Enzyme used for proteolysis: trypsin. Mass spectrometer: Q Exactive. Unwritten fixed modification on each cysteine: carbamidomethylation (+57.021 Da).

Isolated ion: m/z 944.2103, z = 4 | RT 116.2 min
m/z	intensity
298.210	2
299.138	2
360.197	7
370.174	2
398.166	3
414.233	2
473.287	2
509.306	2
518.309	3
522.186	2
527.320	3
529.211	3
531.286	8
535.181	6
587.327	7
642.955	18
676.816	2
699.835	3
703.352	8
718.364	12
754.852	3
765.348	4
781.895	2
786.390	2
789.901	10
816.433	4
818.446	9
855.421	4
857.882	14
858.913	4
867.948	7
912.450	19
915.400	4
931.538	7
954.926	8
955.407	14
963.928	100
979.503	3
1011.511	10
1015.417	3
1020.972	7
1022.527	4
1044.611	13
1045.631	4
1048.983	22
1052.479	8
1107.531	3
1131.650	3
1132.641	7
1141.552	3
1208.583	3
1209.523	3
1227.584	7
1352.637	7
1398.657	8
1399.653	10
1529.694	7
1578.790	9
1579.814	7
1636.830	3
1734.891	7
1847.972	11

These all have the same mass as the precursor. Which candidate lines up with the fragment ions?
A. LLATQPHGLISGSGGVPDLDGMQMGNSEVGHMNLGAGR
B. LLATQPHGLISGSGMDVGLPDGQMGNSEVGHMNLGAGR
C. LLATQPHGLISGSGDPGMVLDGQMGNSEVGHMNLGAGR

B
Matched ions (b and y): 18 for A, 28 for B and 20 for C.

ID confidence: 0.99
Fragment ions:
- b3, 298.210
- y4, 360.197
- internal PDGQ, 398.166
- internal LATQ, 414.233
- y5, 473.287
- b5-H2O, 509.306
- internal PHGLI, 518.309
- b5, 527.320
- y6, 587.327
- y19^3, 642.955
- y14^2, 699.835
- y7, 718.364
- y15^2, 765.348
- b16^2, 789.901
- b8, 818.446
- y8, 855.421
- y17^2, 857.882
- b18^2, 867.948
- y9, 912.450
- y18^2, 915.400
- b9, 931.538
- y19-H2O^2, 954.926
- y19-NH3^2, 955.407
- y19^2, 963.928
- y10, 1011.511
- b10, 1044.611
- y21^2, 1048.983
- b11, 1131.650
- b25-NH3^2, 1208.583
- y12, 1227.584
- y14, 1398.657
- y14 13C, 1399.653
- y15, 1529.694
- b16, 1578.790
- b18, 1734.891
- b19, 1847.972